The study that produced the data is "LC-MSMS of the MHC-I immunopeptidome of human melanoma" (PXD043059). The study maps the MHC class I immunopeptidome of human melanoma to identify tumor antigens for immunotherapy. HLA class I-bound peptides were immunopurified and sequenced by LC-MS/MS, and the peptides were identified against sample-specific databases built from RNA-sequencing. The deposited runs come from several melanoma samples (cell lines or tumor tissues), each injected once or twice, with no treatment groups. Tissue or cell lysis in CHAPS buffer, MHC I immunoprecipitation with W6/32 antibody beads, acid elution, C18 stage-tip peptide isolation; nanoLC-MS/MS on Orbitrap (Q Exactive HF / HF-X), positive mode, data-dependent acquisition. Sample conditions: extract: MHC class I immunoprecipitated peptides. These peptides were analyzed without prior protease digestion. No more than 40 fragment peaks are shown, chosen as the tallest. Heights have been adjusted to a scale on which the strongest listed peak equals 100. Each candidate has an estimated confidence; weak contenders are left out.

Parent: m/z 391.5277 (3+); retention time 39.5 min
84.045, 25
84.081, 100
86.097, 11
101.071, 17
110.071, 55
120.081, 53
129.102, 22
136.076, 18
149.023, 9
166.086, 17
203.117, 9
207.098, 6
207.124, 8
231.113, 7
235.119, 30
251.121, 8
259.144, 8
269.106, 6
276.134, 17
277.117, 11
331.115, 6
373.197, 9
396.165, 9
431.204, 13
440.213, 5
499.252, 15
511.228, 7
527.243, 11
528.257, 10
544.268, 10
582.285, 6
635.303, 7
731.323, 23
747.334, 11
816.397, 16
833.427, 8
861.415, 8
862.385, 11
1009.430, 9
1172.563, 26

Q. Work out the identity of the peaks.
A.
166.09: y1
431.20: y3
528.26: y4
544.27: b4
440.21: b7 2+
276.13: y2-H2O
277.12: y2-NH3
511.23: y4-NH3
259.14: b2-NH3
527.24: b4-NH3
861.42: b7-H2O
1172.56: p
84.05: Imm-Q-NH3
84.08: Imm-K-NH3
101.07: Imm-Q
110.07: Imm-H
120.08: Imm-F

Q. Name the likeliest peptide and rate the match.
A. KFMHTPHQF
Estimated confidence: near certain, 99%

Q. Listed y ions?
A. y1, y3 and y4.

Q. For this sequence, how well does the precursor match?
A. The m/z calculates to 391.5272, so the error is +1.4 ppm.